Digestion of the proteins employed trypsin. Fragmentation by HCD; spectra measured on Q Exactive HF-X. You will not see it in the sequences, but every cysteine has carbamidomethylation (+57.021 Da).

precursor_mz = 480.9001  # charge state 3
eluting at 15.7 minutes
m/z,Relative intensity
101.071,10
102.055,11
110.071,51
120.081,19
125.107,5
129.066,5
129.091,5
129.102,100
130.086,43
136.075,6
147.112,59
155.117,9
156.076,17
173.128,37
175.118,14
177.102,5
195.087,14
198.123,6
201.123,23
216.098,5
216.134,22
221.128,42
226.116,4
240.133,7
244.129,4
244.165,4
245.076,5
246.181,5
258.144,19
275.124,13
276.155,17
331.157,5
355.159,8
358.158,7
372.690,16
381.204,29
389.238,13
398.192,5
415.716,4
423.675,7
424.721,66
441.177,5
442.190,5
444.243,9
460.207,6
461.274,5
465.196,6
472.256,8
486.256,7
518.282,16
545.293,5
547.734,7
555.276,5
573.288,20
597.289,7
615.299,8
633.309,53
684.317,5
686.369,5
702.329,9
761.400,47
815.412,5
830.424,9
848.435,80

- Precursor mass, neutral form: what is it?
  In daltons, 1439.678, from (m/z − 1.00728) × 3.

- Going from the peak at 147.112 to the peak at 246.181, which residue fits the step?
  The step is 99.069; valine (V) has residue mass 99.068 and matches it.

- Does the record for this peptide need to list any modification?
  Nope.

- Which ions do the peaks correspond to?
  147.112 is y1 +K, 246.181 is y2 +V, 461.274 is y4 +NT, 398.192 is y11³⁺, 355.159 is b6²⁺, 441.177 is b8²⁺ +GD, 547.734 is b10²⁺ +VN, 129.102 is y1-H2O, 130.086 is y1-NH3, 444.243 is y4-NH3, 221.128 is a2, 102.055 is immonium E, 110.071 is immonium H, 120.081 is immonium F

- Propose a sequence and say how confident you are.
    TFHGHEGDVNTVK (very high)